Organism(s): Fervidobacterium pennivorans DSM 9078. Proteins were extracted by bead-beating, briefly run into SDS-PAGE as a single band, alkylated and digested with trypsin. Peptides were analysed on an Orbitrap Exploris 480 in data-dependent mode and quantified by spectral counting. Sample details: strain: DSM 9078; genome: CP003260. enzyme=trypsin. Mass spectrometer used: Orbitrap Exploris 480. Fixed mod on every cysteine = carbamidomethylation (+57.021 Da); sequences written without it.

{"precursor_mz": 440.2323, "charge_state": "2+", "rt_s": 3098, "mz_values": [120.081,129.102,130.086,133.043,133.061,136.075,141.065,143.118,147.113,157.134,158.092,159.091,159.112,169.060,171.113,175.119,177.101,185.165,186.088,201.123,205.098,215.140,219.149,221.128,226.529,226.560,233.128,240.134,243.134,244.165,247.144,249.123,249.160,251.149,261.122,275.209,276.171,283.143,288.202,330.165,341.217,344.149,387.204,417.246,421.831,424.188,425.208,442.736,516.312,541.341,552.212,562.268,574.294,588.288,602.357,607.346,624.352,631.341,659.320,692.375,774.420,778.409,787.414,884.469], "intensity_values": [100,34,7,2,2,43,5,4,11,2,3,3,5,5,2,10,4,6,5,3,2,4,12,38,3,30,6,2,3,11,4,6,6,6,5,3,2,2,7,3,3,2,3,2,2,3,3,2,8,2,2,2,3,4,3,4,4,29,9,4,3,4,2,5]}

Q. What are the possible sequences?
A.
1) TFDVEIR, 0.99

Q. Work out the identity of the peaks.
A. imm F at 120.081, y1-NH3+ at 158.092, y1+ at 175.119, a2+ at 221.128, b2+ at 249.123, y2+ at 288.202, y3+ at 417.246, y4+ at 516.312, y5+ at 631.341, y6+ at 778.409

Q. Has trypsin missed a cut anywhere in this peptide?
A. None were missed.

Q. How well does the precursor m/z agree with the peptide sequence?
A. The theoretical value, m/z 440.2322, yields a relative error of +0.3 ppm.

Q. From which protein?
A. Membrane protein insertase YidC (yidC, H9UCU1), residues 130 to 136.

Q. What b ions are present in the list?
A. b2.